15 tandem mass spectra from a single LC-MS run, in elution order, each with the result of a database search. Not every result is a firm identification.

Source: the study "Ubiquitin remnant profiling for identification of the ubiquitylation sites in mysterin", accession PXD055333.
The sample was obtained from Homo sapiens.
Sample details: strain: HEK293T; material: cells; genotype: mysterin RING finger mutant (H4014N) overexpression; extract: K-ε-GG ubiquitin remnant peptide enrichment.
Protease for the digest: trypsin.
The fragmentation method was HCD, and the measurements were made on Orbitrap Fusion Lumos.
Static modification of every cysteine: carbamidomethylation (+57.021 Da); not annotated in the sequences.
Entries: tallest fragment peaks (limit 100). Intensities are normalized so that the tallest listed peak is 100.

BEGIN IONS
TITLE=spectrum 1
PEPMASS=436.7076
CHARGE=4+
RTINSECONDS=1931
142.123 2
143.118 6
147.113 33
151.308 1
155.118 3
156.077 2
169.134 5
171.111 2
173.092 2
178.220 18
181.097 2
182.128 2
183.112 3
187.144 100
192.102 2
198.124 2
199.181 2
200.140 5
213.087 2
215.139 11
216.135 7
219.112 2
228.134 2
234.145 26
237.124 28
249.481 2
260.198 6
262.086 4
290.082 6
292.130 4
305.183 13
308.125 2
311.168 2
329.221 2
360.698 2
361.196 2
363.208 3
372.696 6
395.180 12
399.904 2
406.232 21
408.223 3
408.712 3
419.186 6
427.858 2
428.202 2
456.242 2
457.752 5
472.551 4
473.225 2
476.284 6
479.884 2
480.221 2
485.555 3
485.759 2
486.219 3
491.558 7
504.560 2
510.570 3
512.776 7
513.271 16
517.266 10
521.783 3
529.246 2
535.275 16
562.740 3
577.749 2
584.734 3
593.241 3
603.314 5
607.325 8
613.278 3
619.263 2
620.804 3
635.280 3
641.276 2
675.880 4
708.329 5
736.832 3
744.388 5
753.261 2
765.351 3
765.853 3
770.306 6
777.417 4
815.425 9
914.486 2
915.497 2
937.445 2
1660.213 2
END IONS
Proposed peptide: LTCERCSRNFCIK
Posterior probability: 90%
PTMs: only the fixed ones
Explained intensity: 29%
Cleavages seen: 4 of 12
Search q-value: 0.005
Fragment ions: 147.11 [y1]; 187.14 [a2]; 215.14 [b2]; 260.20 [y2]; 510.57 [y11^3]; 620.80 [y9^2]; 765.35 [y11^2]; 765.85 [y11^2 isotope]

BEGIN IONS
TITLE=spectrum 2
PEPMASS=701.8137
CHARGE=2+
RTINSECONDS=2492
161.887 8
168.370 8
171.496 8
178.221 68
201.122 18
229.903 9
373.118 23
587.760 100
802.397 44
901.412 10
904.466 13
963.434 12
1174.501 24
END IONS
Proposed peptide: DIPDCPCGAK[+114.0429]R
Posterior probability: 60%
Other candidates: another sequence or form, probability 40%
Fragment ions: 201.12 [a2]; 373.12 [PDC internal]; 587.76 [y9^2]; 802.40 [y6]; 1174.50 [y9]

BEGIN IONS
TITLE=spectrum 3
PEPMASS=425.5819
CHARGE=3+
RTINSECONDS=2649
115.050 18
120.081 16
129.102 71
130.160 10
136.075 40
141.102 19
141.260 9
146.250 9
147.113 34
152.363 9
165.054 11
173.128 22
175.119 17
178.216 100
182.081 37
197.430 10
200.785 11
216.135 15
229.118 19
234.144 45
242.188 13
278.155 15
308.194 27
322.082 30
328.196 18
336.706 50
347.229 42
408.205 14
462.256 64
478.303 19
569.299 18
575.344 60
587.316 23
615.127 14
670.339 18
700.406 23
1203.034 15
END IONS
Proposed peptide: K[+114.0429]KESILDLSK
Posterior probability: 60%
Other candidates: KK[+114.0429]ESILDLSK, probability 35%
Same sequence; the site is what is uncertain.
Fragment ions, taking the likeliest candidate: 129.10 [y1-H2O]; 147.11 [y1]; 216.14 [y2-H2O]; 234.14 [y2]; 347.23 [y3]; 462.26 [y4]; 569.30 [b4-H2O]; 575.34 [y5]; 587.32 [b4]; 700.41 [b5]

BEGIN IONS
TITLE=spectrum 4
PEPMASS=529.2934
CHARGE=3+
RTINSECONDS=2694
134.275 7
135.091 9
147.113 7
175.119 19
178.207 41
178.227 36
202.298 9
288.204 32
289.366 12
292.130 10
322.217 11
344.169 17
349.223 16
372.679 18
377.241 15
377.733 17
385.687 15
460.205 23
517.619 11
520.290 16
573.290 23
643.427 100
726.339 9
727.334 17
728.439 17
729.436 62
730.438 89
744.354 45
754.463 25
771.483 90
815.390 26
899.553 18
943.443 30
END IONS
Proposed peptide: KESDLNGAQIK[+114.0429]LR
Posterior probability: 99%
PTMs: a diglycine remnant of ubiquitin on K11
Explained intensity: 58%
Cleavages seen: 8 of 12
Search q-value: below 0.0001
Fragment ions: 175.12 [y1]; 288.20 [y2]; 322.22 [y4^2]; 344.17 [b6^2]; 372.68 [b7^2]; 377.73 [y5-NH3^2]; 460.21 [b4]; 573.29 [b5]; 643.43 [y4]; 726.34 [b7-H2O]; 727.33 [b7-NH3]; 744.35 [b7]; 754.46 [y5-NH3]; 771.48 [y5]; 815.39 [b8]; 899.55 [y7]; 943.44 [b9]

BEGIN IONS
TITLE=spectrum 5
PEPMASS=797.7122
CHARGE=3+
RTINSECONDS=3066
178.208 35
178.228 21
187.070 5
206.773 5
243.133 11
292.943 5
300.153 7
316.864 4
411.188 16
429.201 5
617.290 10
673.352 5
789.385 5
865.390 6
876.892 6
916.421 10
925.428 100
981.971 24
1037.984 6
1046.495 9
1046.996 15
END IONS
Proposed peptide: EGLELPEDEEEKK[+114.0429]KMEESK
Posterior probability: 30%
Other candidates: EGLELPEDEEEKKK[+114.0429]MEESK, probability 30%; EGLELPEDEEEK[+114.0429]KKMEESK, probability 30%
Same sequence; the site is what is uncertain.
Fragment ions, taking the likeliest candidate: 187.07 [b2]; 243.13 [LE internal]; 300.15 [b3]; 411.19 [b4-H2O]; 429.20 [b4]; 865.39 [b8-H2O]; 876.89 [y13^2]; 916.42 [y14-H2O^2]; 925.43 [y14^2]; 981.97 [y15^2]; 1037.98 [y16-NH3^2]; 1046.50 [y16^2]; 1047.00 [y16^2 isotope]

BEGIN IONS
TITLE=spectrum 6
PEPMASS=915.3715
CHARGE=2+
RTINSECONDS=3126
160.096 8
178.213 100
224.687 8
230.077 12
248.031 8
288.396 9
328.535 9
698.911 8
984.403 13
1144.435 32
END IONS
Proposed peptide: NDDVK[+114.0429]CFCCDGGLR
Posterior probability: 60%
Other candidates: another sequence or form, probability 40%
Fragment ions: 230.08 [b2]; 984.40 [y8]; 1144.44 [y9]

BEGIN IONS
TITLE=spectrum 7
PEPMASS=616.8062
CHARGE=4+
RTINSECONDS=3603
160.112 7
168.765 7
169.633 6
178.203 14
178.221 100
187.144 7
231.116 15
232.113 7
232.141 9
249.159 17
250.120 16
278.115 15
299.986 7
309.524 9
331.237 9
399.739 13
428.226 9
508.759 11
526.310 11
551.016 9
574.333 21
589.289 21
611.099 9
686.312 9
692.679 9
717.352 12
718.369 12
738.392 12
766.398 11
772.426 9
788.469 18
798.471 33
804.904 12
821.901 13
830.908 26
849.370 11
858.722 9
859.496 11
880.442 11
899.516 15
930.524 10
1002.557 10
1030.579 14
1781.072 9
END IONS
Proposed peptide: NYNK[+114.0429]AVEEEDKMTPEQLAIK
Posterior probability: 90%
PTMs: a diglycine remnant of ubiquitin on K4
Explained intensity: 30%
Cleavages seen: 8 of 19
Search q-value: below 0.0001
Fragment ions: 250.12 [a2]; 278.12 [b2]; 331.24 [y3]; 399.74 [y7^2]; 428.23 [NK[+114.0429]A internal]; 766.40 [y13^2]; 798.47 [y7]; 821.90 [y14-H2O^2]; 830.91 [y14^2]; 880.44 [y15^2]; 899.52 [y8]; 1030.58 [y9]

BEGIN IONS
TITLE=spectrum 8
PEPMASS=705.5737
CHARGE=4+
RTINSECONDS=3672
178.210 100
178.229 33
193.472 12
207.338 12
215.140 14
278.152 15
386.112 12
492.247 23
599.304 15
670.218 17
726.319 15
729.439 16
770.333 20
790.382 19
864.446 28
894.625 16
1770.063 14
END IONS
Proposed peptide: AK[+114.0429]HTQENCETWGVNGETGTLVDMK
Posterior probability: 60%
Other candidates: another sequence or form, probability 40%
Fragment ions: 278.15 [y2]; 492.25 [y4]; 770.33 [b12-NH3^2]; 864.45 [y8]

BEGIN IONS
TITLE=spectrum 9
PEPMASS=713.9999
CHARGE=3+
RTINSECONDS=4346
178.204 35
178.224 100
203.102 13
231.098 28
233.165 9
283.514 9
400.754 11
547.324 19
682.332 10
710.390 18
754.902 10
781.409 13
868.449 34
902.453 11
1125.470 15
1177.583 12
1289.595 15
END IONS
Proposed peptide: TELFCSINCFSAYSK[+114.0429]AK
Posterior probability: 90%
PTMs: a diglycine remnant of ubiquitin on K15
Explained intensity: 43%
Cleavages seen: 7 of 16
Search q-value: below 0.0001
Fragment ions: 203.10 [a2]; 231.10 [b2]; 547.32 [y4]; 710.39 [y5]; 781.41 [y6]; 868.45 [y7]; 1125.47 [b9]; 1289.60 [y10]

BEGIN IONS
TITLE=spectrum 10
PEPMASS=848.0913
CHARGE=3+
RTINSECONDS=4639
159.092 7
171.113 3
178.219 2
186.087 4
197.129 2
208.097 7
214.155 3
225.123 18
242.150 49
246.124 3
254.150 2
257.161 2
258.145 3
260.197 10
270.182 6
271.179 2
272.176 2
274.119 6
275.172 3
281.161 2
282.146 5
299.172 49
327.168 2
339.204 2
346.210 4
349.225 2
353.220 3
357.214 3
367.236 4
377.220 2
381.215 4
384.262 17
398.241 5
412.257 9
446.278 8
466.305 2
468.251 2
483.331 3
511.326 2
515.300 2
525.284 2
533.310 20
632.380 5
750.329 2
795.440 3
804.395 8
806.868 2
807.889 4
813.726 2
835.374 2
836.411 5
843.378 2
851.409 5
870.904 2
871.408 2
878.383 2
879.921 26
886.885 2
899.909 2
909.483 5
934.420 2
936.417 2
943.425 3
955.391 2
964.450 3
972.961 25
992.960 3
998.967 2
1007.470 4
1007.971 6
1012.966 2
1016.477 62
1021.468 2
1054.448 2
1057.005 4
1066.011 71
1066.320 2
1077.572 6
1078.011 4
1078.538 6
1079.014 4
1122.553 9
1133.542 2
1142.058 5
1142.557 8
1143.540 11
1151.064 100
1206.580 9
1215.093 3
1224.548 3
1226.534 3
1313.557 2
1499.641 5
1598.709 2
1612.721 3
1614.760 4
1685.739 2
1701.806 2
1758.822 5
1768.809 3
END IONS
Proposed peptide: QLGCPFSFAMFRFGQAVTRHGK
Posterior probability: 35%
Other candidates: LQGCPFSFAMFRFGQAVTRHGK, probability 25%; another sequence or form, probability 40%
The peaks leave doubt about the order of one residue pair.
Fragment ions, taking the likeliest candidate: 214.16 [a2]; 225.12 [b2-NH3]; 242.15 [b2]; 271.18 [a3]; 281.16 [b3-H2O]; 282.15 [b3-NH3]; 299.17 [b3]; 964.45 [b17-NH3^2]; 972.96 [b17^2]; 1122.55 [y19^2]; 1142.06 [y20-H2O^2]; 1142.56 [y20-NH3^2]; 1151.06 [y20^2]

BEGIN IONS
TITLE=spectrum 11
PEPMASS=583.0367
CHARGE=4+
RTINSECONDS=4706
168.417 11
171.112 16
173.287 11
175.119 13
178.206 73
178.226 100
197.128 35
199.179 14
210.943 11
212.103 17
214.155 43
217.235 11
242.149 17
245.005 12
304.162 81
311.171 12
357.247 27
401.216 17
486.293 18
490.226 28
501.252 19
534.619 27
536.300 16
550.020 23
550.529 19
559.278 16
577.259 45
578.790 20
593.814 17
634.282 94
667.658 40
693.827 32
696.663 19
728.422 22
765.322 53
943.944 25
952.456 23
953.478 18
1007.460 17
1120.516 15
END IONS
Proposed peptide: QISPQEFIHELK[+114.0429]MGSADER
Posterior probability: 99%
PTMs: a diglycine remnant of ubiquitin on K12
Explained intensity: 48%
Cleavages seen: 11 of 18
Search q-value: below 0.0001
Fragment ions: 175.12 [y1]; 214.16 [a2]; 242.15 [b2]; 304.16 [y2]; 311.17 [b3-H2O]; 490.23 [y4]; 577.26 [y5]; 634.28 [y6]; 667.66 [y16^3]; 693.83 [y11^2]; 696.66 [y17^3]; 765.32 [y7]; 943.94 [y15-NH3^2]; 952.46 [y15^2]; 1007.46 [y8]

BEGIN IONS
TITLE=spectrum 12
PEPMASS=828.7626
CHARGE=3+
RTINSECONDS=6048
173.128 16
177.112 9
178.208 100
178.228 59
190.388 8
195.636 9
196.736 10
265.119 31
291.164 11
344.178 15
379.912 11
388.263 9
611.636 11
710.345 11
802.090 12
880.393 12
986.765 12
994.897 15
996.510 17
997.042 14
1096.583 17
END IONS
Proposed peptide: EYSLEEVK[+114.0429]ELLNKLM[+15.9949]LMSGK
Posterior probability: 20%
Other candidates: EYSLEEVKELLNK[+114.0429]LM[+15.9949]LMSGK, probability 20%; EYSLEEVK[+114.0429]ELLNKLMLM[+15.9949]SGK, probability 15%; another sequence or form, probability 45%
Same sequence; the site is what is uncertain.
Fragment ions, taking the likeliest candidate: 265.12 [a2]; 291.16 [y3]; 996.51 [y16^2]; 1096.58 [y18^2]

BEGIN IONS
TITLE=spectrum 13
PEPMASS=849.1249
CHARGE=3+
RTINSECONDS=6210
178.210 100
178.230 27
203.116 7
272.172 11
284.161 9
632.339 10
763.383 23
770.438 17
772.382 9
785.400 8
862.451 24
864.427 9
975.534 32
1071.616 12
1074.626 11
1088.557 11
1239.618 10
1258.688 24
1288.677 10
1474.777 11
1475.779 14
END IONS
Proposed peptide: ATK[+114.0429]ELLSTITDPSVIVMADWLK
Posterior probability: 90%
PTMs: a diglycine remnant of ubiquitin on K3
Explained intensity: 45%
Cleavages seen: 7 of 21
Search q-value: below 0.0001
Fragment ions: 284.16 [PSV internal]; 632.34 [y5]; 763.38 [y6]; 770.44 [b6]; 862.45 [y7]; 975.53 [y8]; 1071.62 [b9]; 1258.69 [y11]; 1474.78 [y13]; 1475.78 [y13 isotope]

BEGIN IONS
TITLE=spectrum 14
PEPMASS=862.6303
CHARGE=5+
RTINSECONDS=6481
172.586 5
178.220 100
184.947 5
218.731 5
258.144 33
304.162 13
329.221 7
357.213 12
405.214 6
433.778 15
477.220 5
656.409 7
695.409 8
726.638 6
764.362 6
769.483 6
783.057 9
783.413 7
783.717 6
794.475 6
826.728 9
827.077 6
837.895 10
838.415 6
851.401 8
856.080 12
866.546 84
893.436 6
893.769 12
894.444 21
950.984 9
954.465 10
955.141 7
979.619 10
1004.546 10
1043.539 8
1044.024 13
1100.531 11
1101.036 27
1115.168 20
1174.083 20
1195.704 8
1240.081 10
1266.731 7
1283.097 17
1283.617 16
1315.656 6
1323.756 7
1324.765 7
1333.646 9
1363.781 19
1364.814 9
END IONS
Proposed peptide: GIGTVTFEQSIEAVQAISMFNGQLLFDRPMHVK[+114.0429]MDER
Posterior probability: 90%
PTMs: a diglycine remnant of ubiquitin on K33
Explained intensity: 32%
Cleavages seen: 12 of 36
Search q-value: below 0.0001
Fragment ions: 258.14 [GTV internal]; 304.16 [y2]; 764.36 [y11^2]; 783.06 [y18^3]; 826.73 [y19^3]; 837.90 [y12^2]; 893.44 [y21^3]; 893.77 [y21^3 isotope]; 894.44 [y13^2]; 950.98 [y14^2]; 1043.54 [y16^2]; 1100.53 [y17^2]; 1101.04 [y17^2 isotope]; 1174.08 [y18^2]; 1283.10 [y20^2]; 1315.66 [b13-H2O]; 1333.65 [b13]

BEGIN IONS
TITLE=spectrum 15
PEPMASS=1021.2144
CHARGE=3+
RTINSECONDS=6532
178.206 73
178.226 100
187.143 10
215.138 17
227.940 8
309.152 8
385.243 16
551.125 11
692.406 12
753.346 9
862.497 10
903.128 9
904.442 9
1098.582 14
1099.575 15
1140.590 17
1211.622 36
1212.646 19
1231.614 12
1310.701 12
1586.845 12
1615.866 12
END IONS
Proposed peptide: TIVAINK[+114.0429]DPEAPIFQVADYGIVADLFK
Posterior probability: 90%
PTMs: a diglycine remnant of ubiquitin on K7
Explained intensity: 30%
Cleavages seen: 7 of 26
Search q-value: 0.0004
Fragment ions: 187.14 [a2]; 215.14 [b2]; 385.24 [b4]; 692.41 [y6]; 862.50 [y8]; 1140.59 [y10]; 1211.62 [y11]; 1310.70 [y12]